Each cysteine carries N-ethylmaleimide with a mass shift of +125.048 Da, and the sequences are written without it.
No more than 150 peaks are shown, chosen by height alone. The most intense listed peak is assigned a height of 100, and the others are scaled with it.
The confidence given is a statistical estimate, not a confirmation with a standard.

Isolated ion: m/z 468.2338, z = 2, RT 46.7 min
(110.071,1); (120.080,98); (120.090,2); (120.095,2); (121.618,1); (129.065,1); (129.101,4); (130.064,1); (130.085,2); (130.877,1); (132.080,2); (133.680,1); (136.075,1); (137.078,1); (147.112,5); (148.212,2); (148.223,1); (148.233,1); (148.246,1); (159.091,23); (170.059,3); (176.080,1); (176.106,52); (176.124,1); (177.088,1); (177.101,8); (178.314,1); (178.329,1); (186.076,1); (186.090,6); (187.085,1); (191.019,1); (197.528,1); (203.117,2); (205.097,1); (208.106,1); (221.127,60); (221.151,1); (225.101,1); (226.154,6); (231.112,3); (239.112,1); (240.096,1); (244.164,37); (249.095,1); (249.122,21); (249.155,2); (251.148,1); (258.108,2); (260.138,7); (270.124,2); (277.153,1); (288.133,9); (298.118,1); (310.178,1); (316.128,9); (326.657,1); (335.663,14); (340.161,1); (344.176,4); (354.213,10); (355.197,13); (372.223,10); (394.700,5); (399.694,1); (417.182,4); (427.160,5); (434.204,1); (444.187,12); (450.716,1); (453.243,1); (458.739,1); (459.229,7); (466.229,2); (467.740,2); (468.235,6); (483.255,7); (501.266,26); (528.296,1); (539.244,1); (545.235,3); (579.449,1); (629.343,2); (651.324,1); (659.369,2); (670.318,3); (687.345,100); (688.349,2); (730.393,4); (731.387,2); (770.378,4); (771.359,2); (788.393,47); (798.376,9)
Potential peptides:
  FTWEQPK [0.99]
Mods: none | Molecular formula: C45H62N10O12 | Calculated mass: 934.4549 Da | Precursor mass error: -1.9 ppm | Cleavages seen: 6 of 6 | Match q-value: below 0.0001 | Precursor neutral mass: 934.453 Da | Termini: one end was not made by the enzyme
Peak labels: 687.345: y5; 120.080: imm. F; 221.127: a2; 788.393: y6; 244.164: y2; 501.266: y4; 159.091: imm. W; 249.122: b2; 335.663: y5-NH3++; 355.197: y3-NH3; 444.187: int. WEQ; 354.213: y3-H2O; 372.223: y3; 316.128: int. WE; 288.133: int. TW; 260.138: int. TW-CO; 483.255: y4-H2O; 459.229: precursor-H2O++; 226.154: y2-H2O; 468.235: precursor++; 147.112: y1; 394.700: y6++; 129.101: y1-H2O; 770.378: y6-H2O; 344.176: y5++; 670.318: y5-NH3; 231.112: b2-H2O; 545.235: int. TWEQ; 130.085: y1-NH3; 270.124: int. TW-H2O; 258.108: int. EQ; 688.349: y5 iso1; 240.096: int. EQ-H2O; 298.118: int. WE-H2O

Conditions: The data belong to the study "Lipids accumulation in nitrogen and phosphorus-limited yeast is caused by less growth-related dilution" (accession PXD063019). Species listed for the study: Yarrowia lipolytica and Rhodotorula toruloides. Experimental condition: strain: IFO0880; material: cells; method: label-free data-dependent acquisition, Orbitrap Fusion Lumos. Digestion was done with trypsin. Fragmentation by HCD.